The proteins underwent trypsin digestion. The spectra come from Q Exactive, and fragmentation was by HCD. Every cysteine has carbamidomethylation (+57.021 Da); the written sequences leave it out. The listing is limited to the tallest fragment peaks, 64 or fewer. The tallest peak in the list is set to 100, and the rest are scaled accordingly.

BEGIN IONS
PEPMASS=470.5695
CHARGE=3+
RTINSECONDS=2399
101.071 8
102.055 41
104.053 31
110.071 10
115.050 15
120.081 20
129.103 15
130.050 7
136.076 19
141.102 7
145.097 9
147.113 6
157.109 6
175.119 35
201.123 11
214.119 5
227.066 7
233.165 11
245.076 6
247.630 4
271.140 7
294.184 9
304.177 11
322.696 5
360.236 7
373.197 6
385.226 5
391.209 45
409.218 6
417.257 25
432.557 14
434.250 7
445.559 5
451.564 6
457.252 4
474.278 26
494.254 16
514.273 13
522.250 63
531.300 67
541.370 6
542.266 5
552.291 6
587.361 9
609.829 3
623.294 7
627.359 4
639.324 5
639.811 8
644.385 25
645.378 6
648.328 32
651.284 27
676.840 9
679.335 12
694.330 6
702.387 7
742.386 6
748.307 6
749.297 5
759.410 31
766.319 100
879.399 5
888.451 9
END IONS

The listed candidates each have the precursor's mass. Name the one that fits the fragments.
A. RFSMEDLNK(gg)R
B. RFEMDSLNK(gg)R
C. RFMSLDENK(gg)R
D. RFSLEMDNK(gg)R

A, i.e. RFSMEDLNK(gg)R.

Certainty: 99%
Matched peaks:
175.12	y1
417.26	y2
531.30	y3
644.39	y4
322.70	y4^2
759.41	y5
888.45	y6
304.18	b2
391.21	b3
522.25	b4
766.32	b6
879.40	b7
157.11	y1-H2O
514.27	y3-NH3
627.36	y4-NH3
742.39	y5-NH3
373.20	b3-H2O
748.31	b6-H2O
749.30	b6-NH3
494.25	a4
227.07	internal ED-H2O
245.08	internal ED
102.06	immonium E
104.05	immonium M
120.08	immonium F